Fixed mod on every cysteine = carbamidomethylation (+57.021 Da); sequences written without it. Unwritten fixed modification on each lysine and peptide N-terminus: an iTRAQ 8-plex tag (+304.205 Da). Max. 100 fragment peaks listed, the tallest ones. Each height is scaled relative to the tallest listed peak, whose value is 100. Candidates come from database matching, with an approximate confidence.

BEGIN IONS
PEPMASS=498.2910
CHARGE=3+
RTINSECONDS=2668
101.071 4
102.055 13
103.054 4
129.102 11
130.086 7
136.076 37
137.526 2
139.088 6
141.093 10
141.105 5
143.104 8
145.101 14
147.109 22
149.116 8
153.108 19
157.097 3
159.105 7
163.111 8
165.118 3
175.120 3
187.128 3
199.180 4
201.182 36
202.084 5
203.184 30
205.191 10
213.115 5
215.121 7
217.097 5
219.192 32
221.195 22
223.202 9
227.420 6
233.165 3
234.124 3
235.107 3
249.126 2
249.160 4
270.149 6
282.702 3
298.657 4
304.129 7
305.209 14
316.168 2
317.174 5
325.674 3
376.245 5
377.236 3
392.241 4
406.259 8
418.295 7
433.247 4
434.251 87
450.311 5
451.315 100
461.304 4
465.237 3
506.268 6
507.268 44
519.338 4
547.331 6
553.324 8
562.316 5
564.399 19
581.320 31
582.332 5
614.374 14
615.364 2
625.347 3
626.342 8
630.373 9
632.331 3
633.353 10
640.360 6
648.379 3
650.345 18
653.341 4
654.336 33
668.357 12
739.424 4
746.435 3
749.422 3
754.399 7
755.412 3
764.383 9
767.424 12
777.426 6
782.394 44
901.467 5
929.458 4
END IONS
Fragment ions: y1 (451.315) | y2 (564.399) | y2(2+) (282.702) | b1 (434.251) | b2 (581.320) | b3 (668.357) | b4 (782.394) | b5 (929.458) | b3-18 (650.345) | b4-18 (764.383) | a1 (406.259) | a2 (553.324) | a3 (640.360) | a4 (754.399) | a5 (901.467) | imm(E) (102.055) | intact tag (305.209)
Candidate sequences:
1) EFSNFLK (confidence 0.98)
Mods: only the fixed ones | Formula: C56[13C]14H109N15[15N]2O18 | Precursor mass error: -2.4 ppm | Observed mass: 1491.851 Da | Order not fixed by the main ion series: none

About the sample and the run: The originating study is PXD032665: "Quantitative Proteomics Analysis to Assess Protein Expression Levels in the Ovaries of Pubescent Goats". Species: Capra hircus. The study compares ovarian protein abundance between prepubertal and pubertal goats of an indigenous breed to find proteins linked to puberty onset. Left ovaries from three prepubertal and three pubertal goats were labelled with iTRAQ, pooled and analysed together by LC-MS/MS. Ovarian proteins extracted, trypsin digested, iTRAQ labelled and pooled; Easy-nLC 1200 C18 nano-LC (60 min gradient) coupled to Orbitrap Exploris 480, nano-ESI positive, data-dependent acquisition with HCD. Sample details: strain: Anhui white goat; material: ovary; itraq mix: prepubertal and pubertal ovaries. Digestion enzyme: trypsin.